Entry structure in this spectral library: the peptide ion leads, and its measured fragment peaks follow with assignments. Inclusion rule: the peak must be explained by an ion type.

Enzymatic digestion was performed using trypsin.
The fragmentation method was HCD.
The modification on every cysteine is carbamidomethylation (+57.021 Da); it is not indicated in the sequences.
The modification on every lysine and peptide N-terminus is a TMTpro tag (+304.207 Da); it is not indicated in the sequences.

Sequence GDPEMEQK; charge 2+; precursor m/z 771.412
-----
227.103 ... 4 "int PE"
305.215 ... 17 "cleaved tag"
358.143 ... 3 "int PEM"
362.236 ... 9 "b1"
451.320 ... 35 "y1"
477.263 ... 100 "b2"
487.186 ... 3 "int PEME"
561.370 ... 2 "y2-H2O"
562.352 ... 5 "y2-NH3"
579.379 ... 17 "y2"
615.245 ... 3 "int PEMEQ"
675.364 ... 4 "a4"
690.411 ... 3 "y3-H2O"
703.359 ... 16 "b4"
708.422 ... 10 "y3"
762.410 ... 3 "prec-H2O²⁺"
806.404 ... 3 "a5"
834.399 ... 9 "b5"
839.462 ... 13 "y4"
935.452 ... 2 "a6"
963.442 ... 12 "b6"
968.505 ... 2 "y5"
1047.547 ... 2 "y6-H2O"
1048.536 ... 2 "y6-NH3"
1065.557 ... 49 "y6"
1091.507 ... 10 "b7"
1180.586 ... 2 "y7"
-----
Conf.: near certain

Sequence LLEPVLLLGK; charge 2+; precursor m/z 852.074
-----
305.215 ... 56 "cleaved tag"
310.212 ... 10 "int PVL"
390.303 ... 30 "a1"
418.299 ... 74 "b1"
423.296 ... 12 "int PVLL"
451.320 ... 86 "y1"
508.342 ... 66 "y2"
531.383 ... 45 "b2"
621.428 ... 45 "y3"
632.430 ... 14 "a3"
660.426 ... 100 "b3"
734.508 ... 28 "y4"
757.482 ... 10 "b4"
847.593 ... 13 "y5"
856.548 ... 26 "b5"
969.626 ... 38 "b6"
1043.718 ... 64 "y7"
1082.711 ... 15 "b7"
1172.755 ... 13 "y8"
-----
Conf.: near certain

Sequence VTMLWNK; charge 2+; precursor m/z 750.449
-----
305.214 ... 54 "cleaved tag"
376.288 ... 27 "a1"
404.283 ... 62 "b1"
451.320 ... 100 "y1"
487.321 ... 8 "b2-H2O"
505.331 ... 27 "b2"
565.364 ... 40 "y2"
608.377 ... 11 "a3"
618.363 ... 12 "b3-H2O"
636.371 ... 46 "b3"
864.526 ... 18 "y4"
907.539 ... 9 "a5"
935.540 ... 15 "b5"
995.566 ... 9 "y5"
1049.578 ... 9 "b6"
1096.619 ... 18 "y6"
-----
Conf.: very likely